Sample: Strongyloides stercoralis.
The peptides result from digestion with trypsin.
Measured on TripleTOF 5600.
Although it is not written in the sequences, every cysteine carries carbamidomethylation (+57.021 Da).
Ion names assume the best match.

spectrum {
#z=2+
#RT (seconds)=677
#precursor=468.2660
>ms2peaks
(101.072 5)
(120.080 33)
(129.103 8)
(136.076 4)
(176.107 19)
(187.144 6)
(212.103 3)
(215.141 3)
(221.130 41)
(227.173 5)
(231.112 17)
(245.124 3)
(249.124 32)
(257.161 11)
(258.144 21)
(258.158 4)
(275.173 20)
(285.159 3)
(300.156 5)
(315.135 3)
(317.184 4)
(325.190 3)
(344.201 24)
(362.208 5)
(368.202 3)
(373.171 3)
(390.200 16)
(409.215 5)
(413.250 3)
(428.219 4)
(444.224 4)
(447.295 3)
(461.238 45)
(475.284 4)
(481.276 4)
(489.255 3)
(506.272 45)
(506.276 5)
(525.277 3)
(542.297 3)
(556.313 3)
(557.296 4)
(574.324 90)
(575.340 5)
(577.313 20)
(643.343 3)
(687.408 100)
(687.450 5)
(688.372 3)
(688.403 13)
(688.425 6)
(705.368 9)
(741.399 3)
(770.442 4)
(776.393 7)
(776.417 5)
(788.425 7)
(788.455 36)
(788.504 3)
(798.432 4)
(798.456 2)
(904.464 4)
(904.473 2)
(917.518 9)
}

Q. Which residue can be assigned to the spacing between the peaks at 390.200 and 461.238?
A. The gap equals 71.038 and corresponds to alanine (A), which has a residue mass of 71.037.

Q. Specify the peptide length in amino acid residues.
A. Its length is 8 residues.

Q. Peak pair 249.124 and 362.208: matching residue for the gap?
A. Delta = 113.084; match: leucine or isoleucine (L/I) (residue mass 113.084).

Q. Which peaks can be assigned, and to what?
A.
  275.173 y2 +QK
  390.200 y3 +D
  461.238 y4 +A
  574.324 y5 +L
  687.408 y6 +I
  344.201 y6 2+
  788.455 y7 +T
  249.124 b2 +FT
  362.208 b3 +I
  129.103 y1-H2O
  257.161 y2-H2O
  258.144 y2-NH3
  373.171 y3-NH3
  556.313 y5-H2O
  557.296 y5-NH3
  770.442 y7-H2O
  231.112 b2-H2O
  643.343 b6-H2O
  221.130 a2
  187.144 internal TI-CO
  215.141 internal TI
  300.156 internal LAD
  428.219 internal LADQ
  101.072 immonium Q
  120.080 immonium F

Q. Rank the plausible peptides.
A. FTILADQK [confident]